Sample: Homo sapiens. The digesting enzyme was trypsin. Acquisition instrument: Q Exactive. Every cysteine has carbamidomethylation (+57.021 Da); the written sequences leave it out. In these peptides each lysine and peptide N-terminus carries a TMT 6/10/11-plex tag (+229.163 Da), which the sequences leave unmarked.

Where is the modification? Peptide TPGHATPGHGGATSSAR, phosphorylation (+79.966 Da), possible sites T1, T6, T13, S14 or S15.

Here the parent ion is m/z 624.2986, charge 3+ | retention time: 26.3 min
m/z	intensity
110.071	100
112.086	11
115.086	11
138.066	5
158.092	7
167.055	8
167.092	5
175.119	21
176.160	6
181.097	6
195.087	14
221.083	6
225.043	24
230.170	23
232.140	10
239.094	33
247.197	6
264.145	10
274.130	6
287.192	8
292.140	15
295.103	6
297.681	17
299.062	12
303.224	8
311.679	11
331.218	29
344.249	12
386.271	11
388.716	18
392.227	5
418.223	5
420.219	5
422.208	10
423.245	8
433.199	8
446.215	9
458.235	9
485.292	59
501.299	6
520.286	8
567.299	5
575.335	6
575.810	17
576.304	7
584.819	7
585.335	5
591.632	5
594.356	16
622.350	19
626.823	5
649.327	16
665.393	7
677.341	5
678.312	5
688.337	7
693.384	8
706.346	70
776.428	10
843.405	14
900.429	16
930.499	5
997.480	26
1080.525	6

T6 is the modified position, so the peptide reads TPGHAT[+79.9663]PGHGGATSSAR. For b1 at 331.218, b3 at 485.292 and b4 at 622.350, T6 gives a match and placement on T1 gives none. Judged by y7 at 649.327, y8 at 706.346 and y11 at 997.480, the fit is to T6 and not to T13. The evidence from y7 at 649.327, y8 at 706.346 and y11 at 997.480 fits T6 and not S14.

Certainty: confident
Peak labels:
- 175.12: y1
- 420.22: y4
- 649.33: y7
- 706.35: y8
- 843.41: y9
- 422.21: y9 2+
- 900.43: y10
- 997.48: y11
- 331.22: b1
- 485.29: b3
- 622.35: b4
- 311.68: b4 2+
- 693.38: b5
- 158.09: y1-NH3
- 688.34: y8-H2O
- 1080.53: y12-H3PO4
- 776.43: b6-H3PO4
- 388.72: b6-H3PO4 2+
- 930.50: b8-H3PO4
- 626.82: b12-H3PO4 2+
- 677.34: b13-H3PO4 2+
- 303.22: a1
- 594.36: a4
- 665.39: a5
- 591.63: precursor-H3PO4 3+
- 167.09: internal-GH-CO
- 195.09: internal-GH
- 292.14: internal-PGH
- 110.07: imm H
- 112.09: imm R-NH3
- 230.17: intact tag